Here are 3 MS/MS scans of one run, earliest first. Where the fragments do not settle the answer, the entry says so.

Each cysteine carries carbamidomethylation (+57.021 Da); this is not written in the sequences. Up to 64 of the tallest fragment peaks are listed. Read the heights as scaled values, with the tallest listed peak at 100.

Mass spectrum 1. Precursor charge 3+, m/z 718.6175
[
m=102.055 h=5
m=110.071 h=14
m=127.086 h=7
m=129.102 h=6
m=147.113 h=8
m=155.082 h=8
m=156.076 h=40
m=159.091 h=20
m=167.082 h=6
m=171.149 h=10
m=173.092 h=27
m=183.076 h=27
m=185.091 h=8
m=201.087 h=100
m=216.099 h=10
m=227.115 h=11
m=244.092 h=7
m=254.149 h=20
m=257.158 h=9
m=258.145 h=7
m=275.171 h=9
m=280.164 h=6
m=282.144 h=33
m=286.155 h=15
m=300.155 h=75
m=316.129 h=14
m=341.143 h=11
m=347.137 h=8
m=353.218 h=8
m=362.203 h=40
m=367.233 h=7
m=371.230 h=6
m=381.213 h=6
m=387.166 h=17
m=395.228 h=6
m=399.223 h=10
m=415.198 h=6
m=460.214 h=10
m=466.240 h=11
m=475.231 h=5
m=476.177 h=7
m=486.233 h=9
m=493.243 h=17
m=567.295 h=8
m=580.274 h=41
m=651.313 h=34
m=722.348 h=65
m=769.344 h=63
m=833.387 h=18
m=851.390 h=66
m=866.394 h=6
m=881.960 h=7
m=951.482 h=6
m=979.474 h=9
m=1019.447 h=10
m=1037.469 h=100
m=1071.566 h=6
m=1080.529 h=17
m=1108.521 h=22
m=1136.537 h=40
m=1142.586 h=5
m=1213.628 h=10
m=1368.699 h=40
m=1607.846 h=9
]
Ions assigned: nothing assigned
Likeliest peptide: no reliable match

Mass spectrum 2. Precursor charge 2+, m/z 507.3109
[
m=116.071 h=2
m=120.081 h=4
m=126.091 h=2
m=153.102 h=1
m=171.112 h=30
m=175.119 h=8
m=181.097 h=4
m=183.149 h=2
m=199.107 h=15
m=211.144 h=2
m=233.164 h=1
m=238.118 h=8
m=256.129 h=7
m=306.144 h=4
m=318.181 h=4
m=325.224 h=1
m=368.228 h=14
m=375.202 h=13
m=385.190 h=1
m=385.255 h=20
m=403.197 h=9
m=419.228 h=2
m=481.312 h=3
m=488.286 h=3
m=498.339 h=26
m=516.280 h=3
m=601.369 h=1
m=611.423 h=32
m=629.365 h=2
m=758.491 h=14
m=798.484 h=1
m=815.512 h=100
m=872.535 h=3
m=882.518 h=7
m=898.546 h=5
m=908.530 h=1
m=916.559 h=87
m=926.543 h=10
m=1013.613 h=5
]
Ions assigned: nothing assigned
Likeliest peptide: unknown

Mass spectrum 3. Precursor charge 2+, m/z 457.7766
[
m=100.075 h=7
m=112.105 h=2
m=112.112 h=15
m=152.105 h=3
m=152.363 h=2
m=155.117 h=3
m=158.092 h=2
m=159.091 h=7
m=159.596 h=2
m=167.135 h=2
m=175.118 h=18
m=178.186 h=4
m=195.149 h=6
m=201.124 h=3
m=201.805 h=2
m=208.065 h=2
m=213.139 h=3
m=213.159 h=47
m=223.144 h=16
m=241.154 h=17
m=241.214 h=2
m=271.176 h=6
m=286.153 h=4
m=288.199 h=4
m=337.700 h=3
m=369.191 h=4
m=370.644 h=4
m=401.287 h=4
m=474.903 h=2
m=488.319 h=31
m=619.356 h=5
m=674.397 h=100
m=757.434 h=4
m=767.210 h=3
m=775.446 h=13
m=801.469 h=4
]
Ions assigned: nothing assigned
Likeliest peptide: not identified

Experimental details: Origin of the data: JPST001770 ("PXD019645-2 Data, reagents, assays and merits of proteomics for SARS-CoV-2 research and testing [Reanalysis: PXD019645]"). Protease used: trypsin. The peptides were measured on Orbitrap Fusion Lumos.